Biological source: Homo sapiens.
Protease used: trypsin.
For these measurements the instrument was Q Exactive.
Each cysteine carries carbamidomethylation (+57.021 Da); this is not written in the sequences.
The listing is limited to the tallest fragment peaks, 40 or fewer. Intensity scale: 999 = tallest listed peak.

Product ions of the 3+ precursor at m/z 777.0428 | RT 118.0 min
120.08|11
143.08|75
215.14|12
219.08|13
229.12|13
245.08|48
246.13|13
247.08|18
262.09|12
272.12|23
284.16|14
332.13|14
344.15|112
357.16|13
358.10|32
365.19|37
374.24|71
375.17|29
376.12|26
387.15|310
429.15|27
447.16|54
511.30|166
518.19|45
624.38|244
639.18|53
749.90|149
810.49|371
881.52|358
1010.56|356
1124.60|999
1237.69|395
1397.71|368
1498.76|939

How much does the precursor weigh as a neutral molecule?
It is 2328.107 Da, since (m/z − 1.00728) × 3 gives that value.

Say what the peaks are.
mz,ion
374.24,y_3 +NLK
511.30,y_4 +H
624.38,y_5 +L
810.49,y_7 +SV
881.52,y_8 +A
1010.56,y_9 +E
1124.60,y_10 +N
1237.69,y_11 +L
1397.71,y_12 +C
1498.76,y_13 +T
749.90,y_13(2+)
143.08,b_1 +[+43.0058]-V
272.12,b_2 +E
387.15,b_3 +D
518.19,b_4 +M
215.14,internal-LT
219.08,internal-DM-CO
245.08,internal-ED
247.08,internal-DM
262.09,internal-TC
332.13,internal-MAE
357.16,internal-LTC-H2O
358.10,internal-EDM-H2O
365.19,internal-LHN
375.17,internal-LTC
376.12,internal-EDM
447.16,internal-EDMA

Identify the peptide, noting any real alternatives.
[+43.0058]-VEDMAELTCLNEASVLHNLK (probable, 85%); or anything else (unlikely, 15%)

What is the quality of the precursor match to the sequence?
m/z calculated: 777.0436. Resulting error: -1.0 ppm.

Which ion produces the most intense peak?
That peak, m/z 1124.60, is y_10: the last 10 residues (NEASVLHNLK), charge 1+.

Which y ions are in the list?
y3, y4, y5, y7, y8, y9, y10, y11, y12 and y13.